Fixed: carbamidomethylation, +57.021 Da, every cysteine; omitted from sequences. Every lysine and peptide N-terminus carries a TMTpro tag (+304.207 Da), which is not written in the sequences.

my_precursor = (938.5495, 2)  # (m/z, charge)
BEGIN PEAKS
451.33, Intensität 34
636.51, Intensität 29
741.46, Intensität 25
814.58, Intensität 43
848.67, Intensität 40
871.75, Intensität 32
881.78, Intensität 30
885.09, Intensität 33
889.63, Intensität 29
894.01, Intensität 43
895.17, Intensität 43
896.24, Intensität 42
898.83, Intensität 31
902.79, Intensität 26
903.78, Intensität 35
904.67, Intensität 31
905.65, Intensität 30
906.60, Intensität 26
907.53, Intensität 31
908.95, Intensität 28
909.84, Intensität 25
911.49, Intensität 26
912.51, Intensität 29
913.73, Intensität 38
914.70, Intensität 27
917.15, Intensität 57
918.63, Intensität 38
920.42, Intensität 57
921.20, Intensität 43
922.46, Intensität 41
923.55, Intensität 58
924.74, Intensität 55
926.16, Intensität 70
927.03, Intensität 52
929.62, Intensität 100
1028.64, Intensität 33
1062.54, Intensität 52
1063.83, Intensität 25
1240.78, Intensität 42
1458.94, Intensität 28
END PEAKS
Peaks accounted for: y(1) (451.33); y(4) (814.58); y(6) (1028.64); y(8) (1240.78); y(10) (1458.94); b(3) (636.51); b(7) (1062.54); y(5)-NH3 (912.51)
Sequence: ISMPDVDLHLK
Est. probability: 99%
Other possibilities: nothing close
Modifications: only the fixed ones | Chemical formula: C72[13C]14H144N16[15N]4O23S | Backbone bonds with an ion: 5 of 10 | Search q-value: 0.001 | Source protein: Neuroblast differentiation-associated protein AHNAK (AHNAK, Q09666) | Protein's organism: Homo sapiens | Measured neutral mass: 1875.084 Da | Order not shown by the fragments: S2-M3, P4-D5, V6-D7, L8-L10

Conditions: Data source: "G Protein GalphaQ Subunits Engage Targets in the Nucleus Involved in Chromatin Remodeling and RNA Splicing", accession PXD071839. Material from Homo sapiens was analysed. Proximity labeling screen to identify signaling partners of the G protein alpha subunit Galphaq in HEK293A cells using TurboID fused to wild-type or constitutively active (Q209L) Galphaq, with a plasma membrane-targeted TurboID-CaaX as a non-specific control, each in triplicate. Biotinylated proteins were captured by streptavidin and quantified by TMT10plex multiplexed LC-MS/MS. Sample details: strain: HEK293A; material: cells; extract: streptavidin pulldown of biotinylated proteins; multiplexed conditions: Galphaq(Q209L)-TurboID, Galphaq(wild type)-TurboID, TurboID-CaaX control. Enzyme used for proteolysis: trypsin. Tandem mass spectra were obtained on Orbitrap Fusion by means of CID fragmentation. Fragment m/z values are accurate only to about 0.5.